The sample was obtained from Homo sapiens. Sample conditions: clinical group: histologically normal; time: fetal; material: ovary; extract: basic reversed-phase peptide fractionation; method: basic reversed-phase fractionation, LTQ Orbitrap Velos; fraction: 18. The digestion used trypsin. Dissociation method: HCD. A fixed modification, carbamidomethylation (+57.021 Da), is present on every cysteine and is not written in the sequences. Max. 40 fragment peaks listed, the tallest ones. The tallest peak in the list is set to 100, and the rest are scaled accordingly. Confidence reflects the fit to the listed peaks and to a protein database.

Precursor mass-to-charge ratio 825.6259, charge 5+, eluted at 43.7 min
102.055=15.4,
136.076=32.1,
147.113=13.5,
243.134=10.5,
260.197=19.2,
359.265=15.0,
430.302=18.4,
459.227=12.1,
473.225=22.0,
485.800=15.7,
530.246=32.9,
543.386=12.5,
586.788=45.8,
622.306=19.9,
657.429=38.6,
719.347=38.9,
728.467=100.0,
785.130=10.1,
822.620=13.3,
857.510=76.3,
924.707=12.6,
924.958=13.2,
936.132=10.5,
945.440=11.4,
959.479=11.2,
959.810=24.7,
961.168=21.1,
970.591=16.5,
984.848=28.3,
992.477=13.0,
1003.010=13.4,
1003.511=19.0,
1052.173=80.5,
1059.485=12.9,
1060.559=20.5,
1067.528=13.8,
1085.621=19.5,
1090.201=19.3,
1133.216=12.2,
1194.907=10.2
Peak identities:
| m/z | ion |
|---|---|
| 147.113 | y1 |
| 260.197 | y2 |
| 359.265 | y3 |
| 430.302 | y4 |
| 543.386 | y5 |
| 657.429 | y6 |
| 728.467 | y7 |
| 857.510 | y8 |
| 970.591 | y9 |
| 485.800 | y9++ |
| 1085.621 | y10 |
| 961.168 | y25+++ |
| 984.848 | y26+++ |
| 719.347 | b6 |
| 945.440 | b8 |
| 473.225 | b8++ |
| 1059.485 | b9 |
| 530.246 | b9++ |
| 586.788 | b10++ |
| 622.306 | b11++ |
| 1003.010 | b17++ |
| 1067.528 | b18++ |
| 959.479 | b25+++ |
| 1052.173 | b27+++ |
| 243.134 | internal LE |
| 102.055 | E immonium |
| 136.076 | Y immonium |
| 959.810 | b25+++ 13C |
| 1003.511 | b17++ 13C |
Top candidate: GIDRYNPENLATLERYVETQAKENAYDLEANLAVLK - 99%
PTMs: none | Elemental formula: C181H287N49O61 | Error: +1.7 ppm | Share of listed intensity explained: 84% | Bonds covered: 18 of 35 | Precursor neutral mass: 4123.093 Da | Stretches of unproven order: G1-N6, P7-E8, T12-V17, T19-A25